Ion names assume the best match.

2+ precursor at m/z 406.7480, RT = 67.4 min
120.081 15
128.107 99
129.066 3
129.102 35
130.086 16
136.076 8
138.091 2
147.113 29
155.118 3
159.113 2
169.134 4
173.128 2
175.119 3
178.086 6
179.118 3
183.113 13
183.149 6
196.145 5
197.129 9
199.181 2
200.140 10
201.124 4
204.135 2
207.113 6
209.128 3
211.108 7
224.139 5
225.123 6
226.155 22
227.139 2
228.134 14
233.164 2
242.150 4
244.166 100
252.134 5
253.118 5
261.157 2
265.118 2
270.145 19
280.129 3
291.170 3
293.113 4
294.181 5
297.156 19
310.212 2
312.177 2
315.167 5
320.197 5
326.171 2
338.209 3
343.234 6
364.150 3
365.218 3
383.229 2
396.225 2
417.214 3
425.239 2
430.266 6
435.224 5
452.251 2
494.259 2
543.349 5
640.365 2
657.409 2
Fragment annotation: 128.107 a(1) | 129.102 y(1)-H2O | 130.086 y(1)-NH3 | 147.113 y(1) | 169.134 internal-VP-CO | 173.128 internal-LS-CO | 183.113 internal-LS-H2O | 197.129 internal-VP | 200.140 internal-NL-CO | 201.124 internal-LS | 226.155 y(2)-H2O | 227.139 y(2)-NH3 | 228.134 internal-NL | 242.150 a(2) | 244.166 y(2) | 252.134 b(2)-H2O | 253.118 b(2)-NH3 | 270.145 b(2) | 297.156 internal-NLS-H2O | 315.167 internal-NLS | 320.197 y(6)-H2O^2 | 343.234 y(3) | 365.218 b(3)-H2O | 383.229 b(3) | 430.266 y(4) | 452.251 b(4)-H2O | 543.349 y(5) | 640.365 y(6)-NH3
Best hit: (ac)-LNLSVPK
How sure: 0.85
Not ruled out: something unlisted [0.15]
Mass error: +1.3 ppm; Share of listed intensity explained: 77%; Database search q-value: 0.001; Species: Treponema denticola; Precursor neutral mass: 811.481 Da; Order not shown by the fragments: L1-N2

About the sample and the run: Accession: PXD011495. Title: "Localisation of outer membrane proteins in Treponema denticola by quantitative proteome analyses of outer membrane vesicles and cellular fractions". Sampled organism(s): Treponema denticola ATCC 35405. Experimental condition: strain: ATCC 35405. Digestion protease: trypsin. MS instrument: Q Exactive | fragmentation: HCD.